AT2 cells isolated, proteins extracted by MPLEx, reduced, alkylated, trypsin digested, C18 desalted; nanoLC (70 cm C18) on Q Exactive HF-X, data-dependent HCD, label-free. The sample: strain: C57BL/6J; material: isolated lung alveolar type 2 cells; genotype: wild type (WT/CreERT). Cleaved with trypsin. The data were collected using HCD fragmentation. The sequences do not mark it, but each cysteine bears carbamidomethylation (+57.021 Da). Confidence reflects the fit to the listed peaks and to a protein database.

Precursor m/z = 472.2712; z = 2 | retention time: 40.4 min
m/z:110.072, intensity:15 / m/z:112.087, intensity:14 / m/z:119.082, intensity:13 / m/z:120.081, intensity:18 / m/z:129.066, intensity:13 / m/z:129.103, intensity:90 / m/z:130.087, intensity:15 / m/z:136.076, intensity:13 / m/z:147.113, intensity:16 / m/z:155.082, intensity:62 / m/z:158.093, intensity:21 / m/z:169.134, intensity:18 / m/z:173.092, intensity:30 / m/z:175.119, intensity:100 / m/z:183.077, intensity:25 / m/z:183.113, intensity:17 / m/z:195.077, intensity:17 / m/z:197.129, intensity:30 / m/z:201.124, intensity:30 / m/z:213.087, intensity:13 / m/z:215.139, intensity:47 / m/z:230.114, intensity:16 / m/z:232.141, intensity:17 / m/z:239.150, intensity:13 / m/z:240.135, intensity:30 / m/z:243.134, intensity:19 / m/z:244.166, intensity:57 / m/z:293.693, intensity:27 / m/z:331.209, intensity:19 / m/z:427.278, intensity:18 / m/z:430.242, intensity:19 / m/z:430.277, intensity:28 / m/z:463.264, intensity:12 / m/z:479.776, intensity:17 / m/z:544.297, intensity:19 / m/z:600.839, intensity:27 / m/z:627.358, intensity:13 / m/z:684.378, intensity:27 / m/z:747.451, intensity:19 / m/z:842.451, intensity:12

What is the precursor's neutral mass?
M = (m/z − 1.00728) × 2 = 942.528 Da.

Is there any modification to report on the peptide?
None to report.

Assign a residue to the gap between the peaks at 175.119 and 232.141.
Here the gap is 57.022, a match for glycine (G) with its residue mass of 57.021.

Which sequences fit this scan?
EIDRVVGR (prob. 0.99)

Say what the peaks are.
ion	m/z
y(1)	175.119
a(2)	215.139
y(4)	430.277
y(6)-NH3	684.378
y(5)++	293.693
y(1)-NH3	158.093
y(3)	331.209
b(2)	243.134
y(2)	232.141
Imm-R-NH3	112.087
parent-H2O++	463.264

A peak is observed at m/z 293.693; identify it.
The ion at m/z 293.693 is y(5)++, corresponding to the last 5 residues (RVVGR), charge 2+.

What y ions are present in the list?
y1, y2, y3, y4 and y5.

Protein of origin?
Cytochrome P450 2F2 (Cyp2f2, P33267), residues 327 to 334 (shared; other genes: 1).

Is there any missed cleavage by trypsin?
Cleavage was missed after R4, for a total of 1.